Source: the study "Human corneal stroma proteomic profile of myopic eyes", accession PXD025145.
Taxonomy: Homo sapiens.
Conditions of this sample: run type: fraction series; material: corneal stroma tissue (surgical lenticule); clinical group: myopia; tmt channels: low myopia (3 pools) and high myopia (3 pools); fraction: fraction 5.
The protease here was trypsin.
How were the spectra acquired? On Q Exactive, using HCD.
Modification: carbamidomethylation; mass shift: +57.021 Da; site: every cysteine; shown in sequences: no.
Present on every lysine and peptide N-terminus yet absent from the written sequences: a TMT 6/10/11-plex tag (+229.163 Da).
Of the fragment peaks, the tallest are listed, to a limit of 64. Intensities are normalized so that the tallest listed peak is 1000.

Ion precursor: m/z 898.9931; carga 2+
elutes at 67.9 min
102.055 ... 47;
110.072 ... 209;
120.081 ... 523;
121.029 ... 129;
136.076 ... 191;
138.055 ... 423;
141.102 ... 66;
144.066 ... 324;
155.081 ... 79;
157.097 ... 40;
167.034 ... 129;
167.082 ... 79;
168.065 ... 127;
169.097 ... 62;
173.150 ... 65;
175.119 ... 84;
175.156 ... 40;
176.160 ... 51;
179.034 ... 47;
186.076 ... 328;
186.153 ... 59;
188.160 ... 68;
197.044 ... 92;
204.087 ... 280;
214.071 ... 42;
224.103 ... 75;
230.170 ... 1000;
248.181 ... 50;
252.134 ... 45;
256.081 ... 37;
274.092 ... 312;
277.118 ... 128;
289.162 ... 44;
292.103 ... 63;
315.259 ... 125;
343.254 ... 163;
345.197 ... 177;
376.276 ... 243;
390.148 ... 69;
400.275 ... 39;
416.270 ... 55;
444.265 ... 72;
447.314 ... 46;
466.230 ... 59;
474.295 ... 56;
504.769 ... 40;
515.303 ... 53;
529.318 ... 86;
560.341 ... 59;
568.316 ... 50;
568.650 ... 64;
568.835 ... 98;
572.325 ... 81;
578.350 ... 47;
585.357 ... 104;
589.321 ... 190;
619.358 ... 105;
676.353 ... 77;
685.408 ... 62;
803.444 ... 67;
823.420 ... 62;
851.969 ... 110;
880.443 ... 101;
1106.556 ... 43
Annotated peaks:
y1+ +K: 376.276
y2+ +W[Oxidation]: 578.350
b1+ +D: 345.197
b2+ +V: 444.265
b3+ +A: 515.303
b4+ +G: 572.325
b5+ +L: 685.408
b8+ +YEE: 1106.556
y2-H2O+: 560.341
y4-NH3+: 803.444
a2+: 416.270
Imm-E: 102.055
Imm-Y: 136.076
tag ion: 230.170
Candidate: DVAGLYEEIW[Oxidation]K
Certainty: 40%
Next best: another sequence or form - 60%